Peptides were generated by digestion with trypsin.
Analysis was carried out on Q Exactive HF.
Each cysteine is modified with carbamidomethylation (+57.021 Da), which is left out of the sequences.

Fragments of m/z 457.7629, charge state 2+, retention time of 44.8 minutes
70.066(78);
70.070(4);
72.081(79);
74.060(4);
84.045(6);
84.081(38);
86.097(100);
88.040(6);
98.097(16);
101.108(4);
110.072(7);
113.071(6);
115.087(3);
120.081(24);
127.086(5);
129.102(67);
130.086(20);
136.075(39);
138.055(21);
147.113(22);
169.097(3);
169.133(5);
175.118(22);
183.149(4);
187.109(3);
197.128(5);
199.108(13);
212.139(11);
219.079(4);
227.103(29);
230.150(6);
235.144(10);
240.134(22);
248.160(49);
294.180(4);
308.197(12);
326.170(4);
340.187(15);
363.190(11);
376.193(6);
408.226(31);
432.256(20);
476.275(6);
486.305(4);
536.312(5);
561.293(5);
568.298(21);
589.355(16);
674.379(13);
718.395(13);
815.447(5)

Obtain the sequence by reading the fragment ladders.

With a charge of 2+, the precursor at m/z 457.7629 amounts to 913.511 Da as a neutral molecule.

Beginning at water plus a proton (19.018), read the y ions from the C-terminus:
y1 147.113: +128.095 = K
y2 248.160: +101.047 = T
y3 363.190: +115.030 = D
y4 476.275: +113.085 = L/I
y5 589.355: +113.080 = L/I
y6 718.395: +129.040 = E
y7 815.447: +97.052 = P
The whole peptide (MH+) lies 99.07 above the last y ion, matching V

b series | from N-terminus | start H+ (1.007):
b2 197.128: +196.121 = perhaps P + V (order unknown)
b3 326.170: +129.042 = E

Spectrum assigned to VPEILDTK (calc. 913.512 Da). The steps do not tell L from I, so the letters chosen there are not shown by the ladders.

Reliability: 0.99
Annotation: 70.066 [imm(P)], 72.081 [imm(V)], 74.060 [imm(T)], 84.045 [imm(E-H2O)], 84.081 [imm(K-NH3)], 86.097 [imm(L/I)], 88.040 [imm(D)], 101.108 [imm(K)], 129.102 [y(1)-H2O], 130.086 [y(1)-NH3], 147.113 [y(1)], 169.133 [a(2)], 197.128 [b(2)], 199.108 [internal-PE-CO], 227.103 [internal-PE], 230.150 [y(2)-H2O], 248.160 [y(2)], 326.170 [b(3)], 340.187 [internal-PEI], 363.190 [y(3)], 408.226 [y(7)^2+], 476.275 [y(4)], 568.298 [internal-PEILD], 589.355 [y(5)], 718.395 [y(6)], 815.447 [y(7)]